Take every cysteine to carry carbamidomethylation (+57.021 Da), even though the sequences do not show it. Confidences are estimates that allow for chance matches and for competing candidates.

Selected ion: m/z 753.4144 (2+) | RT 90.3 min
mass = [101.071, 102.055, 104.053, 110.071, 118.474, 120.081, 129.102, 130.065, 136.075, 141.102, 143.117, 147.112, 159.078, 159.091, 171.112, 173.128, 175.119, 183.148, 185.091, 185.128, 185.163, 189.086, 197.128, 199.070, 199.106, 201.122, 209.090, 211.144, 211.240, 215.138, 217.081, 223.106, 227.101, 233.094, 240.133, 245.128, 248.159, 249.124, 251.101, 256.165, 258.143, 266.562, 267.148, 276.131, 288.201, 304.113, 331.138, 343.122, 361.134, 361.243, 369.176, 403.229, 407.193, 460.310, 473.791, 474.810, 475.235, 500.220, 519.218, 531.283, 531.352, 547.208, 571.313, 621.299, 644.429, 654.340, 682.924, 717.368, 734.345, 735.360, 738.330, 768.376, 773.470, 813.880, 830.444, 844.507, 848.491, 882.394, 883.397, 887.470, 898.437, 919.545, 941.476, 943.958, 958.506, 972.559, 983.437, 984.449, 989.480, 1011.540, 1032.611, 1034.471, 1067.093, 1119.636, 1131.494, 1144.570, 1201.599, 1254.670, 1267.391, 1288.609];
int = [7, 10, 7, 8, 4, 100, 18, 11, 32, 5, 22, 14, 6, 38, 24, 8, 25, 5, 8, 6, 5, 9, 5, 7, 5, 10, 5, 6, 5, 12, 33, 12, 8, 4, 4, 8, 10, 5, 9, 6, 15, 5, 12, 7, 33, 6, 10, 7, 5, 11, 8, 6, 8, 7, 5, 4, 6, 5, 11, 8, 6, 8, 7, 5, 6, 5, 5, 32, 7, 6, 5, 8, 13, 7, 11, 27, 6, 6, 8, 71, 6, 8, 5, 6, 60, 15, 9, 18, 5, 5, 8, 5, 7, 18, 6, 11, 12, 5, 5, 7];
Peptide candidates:
1. GLSEFQAEIAVLTK, 0.99
Modifications: none; Elemental formula: C68H112N16O22; Calculated mass: 1504.8137 Da; Precursor mass error: +0.4 ppm; Matched intensity: 29%
Fragment assignments: 101.071 = imm(Q), 102.055 = imm(E), 120.081 = imm(F), 129.102 = y1-H2O, 143.117 = a2, 147.112 = y1, 171.112 = b2, 240.133 = b3-H2O, 248.159 = y2, 258.143 = b3, 361.243 = y3, 369.176 = b4-H2O, 460.310 = y4, 531.352 = y5, 644.429 = y6, 773.470 = y7, 844.507 = y8, 972.559 = y9, 1119.636 = y10

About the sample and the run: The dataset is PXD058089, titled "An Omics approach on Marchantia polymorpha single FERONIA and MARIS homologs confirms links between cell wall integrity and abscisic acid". Taxon: Marchantia polymorpha. enzyme=trypsin. The fragmentation method was HCD, and the measurements were made on Q Exactive Plus.